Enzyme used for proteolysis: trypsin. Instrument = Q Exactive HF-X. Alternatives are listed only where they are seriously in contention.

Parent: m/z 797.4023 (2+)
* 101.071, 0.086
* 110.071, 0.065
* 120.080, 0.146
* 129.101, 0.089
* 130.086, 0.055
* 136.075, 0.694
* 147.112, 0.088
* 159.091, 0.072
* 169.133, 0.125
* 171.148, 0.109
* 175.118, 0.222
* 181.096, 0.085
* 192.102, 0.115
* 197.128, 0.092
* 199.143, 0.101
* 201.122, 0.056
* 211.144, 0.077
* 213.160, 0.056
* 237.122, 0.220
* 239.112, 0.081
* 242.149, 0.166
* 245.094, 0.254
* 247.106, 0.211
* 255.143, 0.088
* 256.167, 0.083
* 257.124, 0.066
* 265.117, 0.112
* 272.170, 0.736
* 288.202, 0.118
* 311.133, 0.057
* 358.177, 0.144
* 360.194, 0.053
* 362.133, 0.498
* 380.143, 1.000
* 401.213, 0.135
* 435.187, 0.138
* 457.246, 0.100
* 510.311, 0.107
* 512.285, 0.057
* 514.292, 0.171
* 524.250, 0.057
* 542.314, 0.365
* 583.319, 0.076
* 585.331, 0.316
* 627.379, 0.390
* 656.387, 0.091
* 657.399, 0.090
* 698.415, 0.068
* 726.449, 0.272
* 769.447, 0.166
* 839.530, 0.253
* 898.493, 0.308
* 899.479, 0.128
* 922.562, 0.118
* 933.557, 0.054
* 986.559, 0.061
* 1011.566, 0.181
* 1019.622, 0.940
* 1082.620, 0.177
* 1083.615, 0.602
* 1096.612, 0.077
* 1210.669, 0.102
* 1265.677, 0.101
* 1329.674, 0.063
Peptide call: YTDMPM(ox)LVLLEPR
Probability correct: 99%
Calculated mass: 1592.7942 Da | Explained intensity: 66% | Backbone bonds with an ion: 11 of 12 | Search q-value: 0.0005
Ion assignments: {"y1": 175.118, "y2": 272.170, "y3": 401.213, "y4": 514.292, "y5": 627.379, "y6": 726.449, "y7": 839.530, "y8": 986.559, "y9": 1083.615, "y9++": 542.314, "y11": 1329.674, "b2": 265.117, "b3": 380.143, "y2-NH3": 255.143, "y8-CH4SO": 922.562, "y9-CH4SO": 1019.622, "y9-CH4SO++": 510.311, "y11-CH4SO": 1265.677, "b2-H2O": 247.106, "b3-H2O": 362.133, "a2": 237.122, "internal LV": 213.160, "internal PM(ox)": 245.094, "internal PM(ox)L": 358.177, "internal M(ox)LV": 360.194, "internal PM(ox)LV": 457.246, "imm Y": 136.075}
Probable co-eluting peptide: AAIQQAIEALPAELR [z=2] - y2 288.202, b6 583.319, y5 585.331, y6 698.415, y7 769.447, y8 898.493, y10 1082.620, y11 1210.669